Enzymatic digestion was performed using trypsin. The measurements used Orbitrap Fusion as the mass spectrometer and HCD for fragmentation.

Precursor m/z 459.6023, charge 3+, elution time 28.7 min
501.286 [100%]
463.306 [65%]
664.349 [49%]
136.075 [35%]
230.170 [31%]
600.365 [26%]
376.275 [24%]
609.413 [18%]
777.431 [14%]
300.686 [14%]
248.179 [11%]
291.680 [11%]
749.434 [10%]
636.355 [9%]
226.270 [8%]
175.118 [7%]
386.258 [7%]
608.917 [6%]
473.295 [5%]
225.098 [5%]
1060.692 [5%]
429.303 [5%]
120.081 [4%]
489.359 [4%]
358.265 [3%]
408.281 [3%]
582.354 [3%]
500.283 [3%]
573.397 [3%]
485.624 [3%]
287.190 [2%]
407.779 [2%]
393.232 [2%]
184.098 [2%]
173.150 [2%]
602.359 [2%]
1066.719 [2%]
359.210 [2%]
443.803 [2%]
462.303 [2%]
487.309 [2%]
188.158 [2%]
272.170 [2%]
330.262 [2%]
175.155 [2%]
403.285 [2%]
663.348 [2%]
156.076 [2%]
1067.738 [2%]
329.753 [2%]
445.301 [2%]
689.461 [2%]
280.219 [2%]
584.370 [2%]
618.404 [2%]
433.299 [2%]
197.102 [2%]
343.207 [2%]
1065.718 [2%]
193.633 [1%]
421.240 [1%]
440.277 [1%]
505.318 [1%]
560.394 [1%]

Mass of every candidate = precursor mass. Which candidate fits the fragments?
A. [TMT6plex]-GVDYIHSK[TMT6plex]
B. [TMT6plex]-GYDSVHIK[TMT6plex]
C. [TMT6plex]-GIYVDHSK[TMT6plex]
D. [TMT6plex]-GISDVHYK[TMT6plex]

A: [TMT6plex]-GVDYIHSK[TMT6plex]. Match counts for b and y ions: 9 for A, 3 for B, 6 for C and 3 for D.

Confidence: near certain
Assigned peaks:
376.275  y1+
463.306  y2+
600.365  y3+
300.686  y3++
287.190  b1+
386.258  b2+
501.286  b3+
664.349  b4+
777.431  b5+
445.301  y2-H2O+
582.354  y3-H2O+
291.680  y3-H2O++
358.265  a2+
473.295  a3+
636.355  a4+
749.434  a5+
197.102  internal HS-CO
225.098  internal HS
136.075  imm Y
230.170  tag ion